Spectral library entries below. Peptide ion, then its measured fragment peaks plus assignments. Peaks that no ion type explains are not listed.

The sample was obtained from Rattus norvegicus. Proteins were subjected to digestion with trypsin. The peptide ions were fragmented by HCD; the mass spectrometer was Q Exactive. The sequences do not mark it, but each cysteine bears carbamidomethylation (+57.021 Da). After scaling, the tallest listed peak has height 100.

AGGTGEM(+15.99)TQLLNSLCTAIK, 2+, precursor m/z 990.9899
147.1128 37 y1
187.0716 12 internal-GE
260.1972 20 y2
269.1243 12 b4-H2O
287.1354 12 b4
331.2345 25 y3
432.2845 34 y4
435.1553 10 internal-TGEM(+15.99)
455.1901 24 b6-H2O
473.1933 13 b6
592.3183 41 y5
602.2196 14 b7-H2O
703.2713 17 b8-H2O
705.4016 16 y6
792.4236 32 y7
831.3299 19 b9-H2O
849.3296 13 b9
906.4708 100 y8
962.4088 19 b10
1019.5530 79 y9
1057.4908 11 b11-H2O
1132.6415 70 y10
1189.5657 10 b12
1243.6592 15 y11-NH3
1260.7032 41 y11
1344.7092 15 y12-NH3
1361.7542 57 y12
1508.7511 14 y13
Assignment confidence: high